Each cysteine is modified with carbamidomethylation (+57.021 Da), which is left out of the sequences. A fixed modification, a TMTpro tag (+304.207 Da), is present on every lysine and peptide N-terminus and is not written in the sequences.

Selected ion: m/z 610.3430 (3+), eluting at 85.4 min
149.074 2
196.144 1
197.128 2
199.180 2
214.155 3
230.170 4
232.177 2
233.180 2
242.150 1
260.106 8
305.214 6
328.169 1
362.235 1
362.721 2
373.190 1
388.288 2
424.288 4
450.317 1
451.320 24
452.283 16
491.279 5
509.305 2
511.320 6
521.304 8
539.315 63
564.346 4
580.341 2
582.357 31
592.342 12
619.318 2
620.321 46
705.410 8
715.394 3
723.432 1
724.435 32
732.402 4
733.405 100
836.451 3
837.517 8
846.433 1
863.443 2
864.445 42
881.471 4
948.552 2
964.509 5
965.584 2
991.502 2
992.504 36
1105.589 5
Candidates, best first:
1. GEELMQILCK (high, 99%)
Precursor error: -0.7 ppm
Matched intensity: 65%
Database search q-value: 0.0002
Fragment annotation:
214.155 int QI-CO
242.150 int QI
260.106 int MQ
305.214 intact tag
362.235 b1
362.721 y3²⁺
373.190 int LMQ
451.320 y1
491.279 b2
620.321 b3
705.410 a4
715.394 b4-H2O
724.435 y3
733.405 b4
836.451 a5
837.517 y4
846.433 b5-H2O
864.445 b5
948.552 y5-NH3
964.509 a6
965.584 y5
992.504 b6
1105.589 b7

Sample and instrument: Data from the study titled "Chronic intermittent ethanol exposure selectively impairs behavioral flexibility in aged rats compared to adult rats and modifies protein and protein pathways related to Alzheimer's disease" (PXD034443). The material is from Rattus norvegicus. Experimental condition: material: hippocampus; time: aged (70 weeks old at start); tmt mix: ethanol gavage and water gavage rats; fraction: 9. The protein sample was treated with trypsin for digestion. Instrument = Q Exactive HF.